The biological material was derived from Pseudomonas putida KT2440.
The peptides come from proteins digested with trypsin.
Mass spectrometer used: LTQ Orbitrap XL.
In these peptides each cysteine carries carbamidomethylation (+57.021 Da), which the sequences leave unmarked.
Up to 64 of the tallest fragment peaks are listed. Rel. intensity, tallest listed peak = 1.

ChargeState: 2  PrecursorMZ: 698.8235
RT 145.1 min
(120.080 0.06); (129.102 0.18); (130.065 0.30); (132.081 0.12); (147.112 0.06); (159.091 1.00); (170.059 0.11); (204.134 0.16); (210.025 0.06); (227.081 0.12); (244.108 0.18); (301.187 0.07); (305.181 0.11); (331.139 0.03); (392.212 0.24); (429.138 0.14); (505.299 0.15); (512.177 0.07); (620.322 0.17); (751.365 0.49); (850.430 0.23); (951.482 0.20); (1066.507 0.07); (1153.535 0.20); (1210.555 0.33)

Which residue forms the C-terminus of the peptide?
That is lysine (K).

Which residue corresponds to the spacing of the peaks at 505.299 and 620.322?
A residue mass of 115.027, that of aspartate (D), matches the observed gap of 115.023.

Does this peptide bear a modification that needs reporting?
No.

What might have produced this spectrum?
WGSDTVMDLSTGK
Certainty: 99%

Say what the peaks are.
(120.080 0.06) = ?; (129.102 0.18) = y1-H2O; (130.065 0.30) = ?; (132.081 0.12) = ?; (147.112 0.06) = y1; (159.091 1.00) = immonium W; (170.059 0.11) = ?; (204.134 0.16) = y2; (210.025 0.06) = ?; (227.081 0.12) = ?; (244.108 0.18) = b2; (301.187 0.07) = ?; (305.181 0.11) = y3; (331.139 0.03) = b3; (392.212 0.24) = y4; (429.138 0.14) = ?; (505.299 0.15) = y5; (512.177 0.07) = ?; (620.322 0.17) = y6; (751.365 0.49) = y7; (850.430 0.23) = y8; (951.482 0.20) = y9; (1066.507 0.07) = y10; (1153.535 0.20) = y11; (1210.555 0.33) = y12

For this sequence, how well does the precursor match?
Error -1.1 ppm vs. calculated m/z 698.8243.

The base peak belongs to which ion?
The m/z 159.091 peak is immonium W, meaning the immonium ion of tryptophan.

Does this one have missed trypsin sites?
Missed cleavages: none.